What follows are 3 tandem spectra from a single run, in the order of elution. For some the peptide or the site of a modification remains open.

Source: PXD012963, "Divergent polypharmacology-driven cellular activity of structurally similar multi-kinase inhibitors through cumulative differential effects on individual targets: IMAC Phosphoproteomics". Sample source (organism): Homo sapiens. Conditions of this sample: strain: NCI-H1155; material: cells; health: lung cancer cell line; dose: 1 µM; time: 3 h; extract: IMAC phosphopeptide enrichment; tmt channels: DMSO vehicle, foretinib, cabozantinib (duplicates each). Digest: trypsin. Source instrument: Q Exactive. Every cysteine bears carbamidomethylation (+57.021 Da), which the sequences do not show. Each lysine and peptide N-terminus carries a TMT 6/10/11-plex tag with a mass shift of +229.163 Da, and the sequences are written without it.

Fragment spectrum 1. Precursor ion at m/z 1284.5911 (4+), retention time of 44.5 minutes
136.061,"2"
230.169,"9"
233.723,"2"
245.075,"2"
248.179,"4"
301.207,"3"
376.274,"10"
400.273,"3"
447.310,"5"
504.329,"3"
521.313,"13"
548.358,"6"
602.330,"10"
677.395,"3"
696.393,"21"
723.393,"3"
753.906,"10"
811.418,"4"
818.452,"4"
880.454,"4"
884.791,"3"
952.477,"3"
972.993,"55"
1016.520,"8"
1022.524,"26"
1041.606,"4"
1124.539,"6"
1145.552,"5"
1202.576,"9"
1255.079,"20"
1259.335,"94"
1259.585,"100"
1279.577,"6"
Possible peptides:
  AVSDWIDEQEKGSSEQAES[+79.9663]DNMDVPPEDDSKEGAGEQK as its M+2 isotope (unlikely, 35%)
  AVSDWIDEQEKGSS[+79.9663]EQAESDNMDVPPEDDSKEGAGEQK as its M+2 isotope (unlikely, 20%)
  AVSDWIDEQEKGS[+79.9663]SEQAESDNMDVPPEDDSKEGAGEQK as its M+2 isotope (unlikely, 15%)
  AVSDWIDEQEKGSSEQAES[+79.9663]DN[+0.9840]MDVPPEDDSKEGAGEQK as its M+1 isotope (unlikely, 10%)
  another sequence or form (unlikely, 20%)
Identified fragments for the leading candidate:
136.061,"2" = none
230.169,"9" = whole tag
233.723,"2" = none
245.075,"2" = int. DE
248.179,"4" = none
301.207,"3" = b1
376.274,"10" = y1
400.273,"3" = b2
447.310,"5" = none
504.329,"3" = y2
521.313,"13" = none
548.358,"6" = none
602.330,"10" = b4
677.395,"3" = none
696.393,"21" = y9^2+
723.393,"3" = none
753.906,"10" = y10^2+
811.418,"4" = y11^2+
818.452,"4" = y6
880.454,"4" = b11^2+
884.791,"3" = none
952.477,"3" = b13^2+
972.993,"55" = y14^2+
1016.520,"8" = b7
1022.524,"26" = y15^2+
1041.606,"4" = none
1124.539,"6" = b16^2+
1145.552,"5" = b8
1202.576,"9" = y18^2+
1255.079,"20" = none
1259.335,"94" = none
1259.585,"100" = precursor-H3PO4^4+
1279.577,"6" = precursor-H2O^4+

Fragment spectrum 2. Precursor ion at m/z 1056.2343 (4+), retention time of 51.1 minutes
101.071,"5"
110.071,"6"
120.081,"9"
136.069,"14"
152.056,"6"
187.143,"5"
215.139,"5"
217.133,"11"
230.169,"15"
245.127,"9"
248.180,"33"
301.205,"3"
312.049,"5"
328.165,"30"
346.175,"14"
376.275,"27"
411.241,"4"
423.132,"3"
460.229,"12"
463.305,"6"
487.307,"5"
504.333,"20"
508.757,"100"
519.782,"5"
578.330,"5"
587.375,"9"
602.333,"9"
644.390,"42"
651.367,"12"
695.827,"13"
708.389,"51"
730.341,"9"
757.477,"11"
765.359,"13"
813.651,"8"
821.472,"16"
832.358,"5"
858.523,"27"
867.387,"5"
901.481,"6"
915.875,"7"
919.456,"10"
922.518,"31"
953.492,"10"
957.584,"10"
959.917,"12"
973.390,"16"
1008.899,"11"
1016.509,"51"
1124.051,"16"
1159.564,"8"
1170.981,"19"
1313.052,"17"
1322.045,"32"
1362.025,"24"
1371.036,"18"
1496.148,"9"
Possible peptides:
  AVSDWIDEQEKGSS[+79.9663]EQAESDNM[+15.9949]DVPPEDDSK as its M+1 isotope (unlikely, 30%)
  AVSDWIDEQEKGS[+79.9663]SEQAESDNM[+15.9949]DVPPEDDSK as its M+1 isotope (unlikely, 30%)
  AVSDWIDEQEKGSSEQAES[+79.9663]DNM[+15.9949]DVPPEDDSK as its M+1 isotope (unlikely, 25%)
  another sequence or form (unlikely, 15%)
Same sequence; the site is what is uncertain.
Identified fragments for the leading candidate:
101.071,"5" = imm. Q
110.071,"6" = none
120.081,"9" = none
136.069,"14" = none
152.056,"6" = none
187.143,"5" = none
215.139,"5" = none
217.133,"11" = none
230.169,"15" = whole tag
245.127,"9" = none
248.180,"33" = none
301.205,"3" = b1
312.049,"5" = none
328.165,"30" = none
346.175,"14" = none
376.275,"27" = y1
411.241,"4" = none
423.132,"3" = none
460.229,"12" = y6^2+
463.305,"6" = y2
487.307,"5" = b3
504.333,"20" = none
508.757,"100" = y7^2+
519.782,"5" = none
578.330,"5" = y3
587.375,"9" = none
602.333,"9" = b4
644.390,"42" = none
651.367,"12" = none
695.827,"13" = none
708.389,"51" = none
730.341,"9" = none
757.477,"11" = none
765.359,"13" = none
813.651,"8" = none
821.472,"16" = none
832.358,"5" = none
858.523,"27" = none
867.387,"5" = none
901.481,"6" = b6
915.875,"7" = none
919.456,"10" = y6
922.518,"31" = none
953.492,"10" = none
957.584,"10" = none
959.917,"12" = none
973.390,"16" = none
1008.899,"11" = none
1016.509,"51" = b7
1124.051,"16" = none
1159.564,"8" = none
1170.981,"19" = none
1313.052,"17" = none
1322.045,"32" = none
1362.025,"24" = none
1371.036,"18" = none
1496.148,"9" = b22^2+

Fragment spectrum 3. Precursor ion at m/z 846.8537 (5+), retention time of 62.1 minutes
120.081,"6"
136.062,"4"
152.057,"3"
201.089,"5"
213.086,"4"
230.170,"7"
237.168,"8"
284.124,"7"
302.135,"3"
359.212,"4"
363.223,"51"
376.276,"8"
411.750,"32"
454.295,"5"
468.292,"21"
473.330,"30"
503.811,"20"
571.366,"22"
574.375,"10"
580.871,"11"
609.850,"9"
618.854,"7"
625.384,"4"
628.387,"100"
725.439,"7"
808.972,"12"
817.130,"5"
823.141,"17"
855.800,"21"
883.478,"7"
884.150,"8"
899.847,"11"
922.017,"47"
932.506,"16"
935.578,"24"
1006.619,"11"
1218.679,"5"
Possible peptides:
  ELVGPPLAETVFT[+79.9663]PKTS[+79.9663]PENVQDRFALVTPK as its M+2 isotope (possible, 50%)
  ELVGPPLAET[+79.9663]VFTPKTS[+79.9663]PENVQDRFALVTPK as its M+2 isotope (unlikely, 25%)
  ELVGPPLAETVFTPKT[+79.9663]S[+79.9663]PENVQDRFALVTPK as its M+2 isotope (unlikely, 5%)
  ELVGPPLAET[+79.9663]VFT[+79.9663]PKTSPENVQDRFALVTPK as its M+2 isotope (unlikely, 5%)
  another sequence or form (unlikely, 15%)
Same sequence; the site is what is uncertain.
Identified fragments for the leading candidate:
120.081,"6" = imm. F
136.062,"4" = none
152.057,"3" = none
201.089,"5" = int. AE
213.086,"4" = none
230.170,"7" = whole tag
237.168,"8" = y2^2+
284.124,"7" = int. AET-H2O
302.135,"3" = int. AET
359.212,"4" = b1
363.223,"51" = none
376.276,"8" = y1
411.750,"32" = none
454.295,"5" = none
468.292,"21" = none
473.330,"30" = y2
503.811,"20" = none
571.366,"22" = b3
574.375,"10" = y3
580.871,"11" = y8^2+
609.850,"9" = none
618.854,"7" = none
625.384,"4" = none
628.387,"100" = b4
725.439,"7" = b5
808.972,"12" = y12^2+
817.130,"5" = none
823.141,"17" = none
855.800,"21" = y18^3+
883.478,"7" = none
884.150,"8" = none
899.847,"11" = none
922.017,"47" = y14^2+
932.506,"16" = none
935.578,"24" = b7
1006.619,"11" = b8
1218.679,"5" = none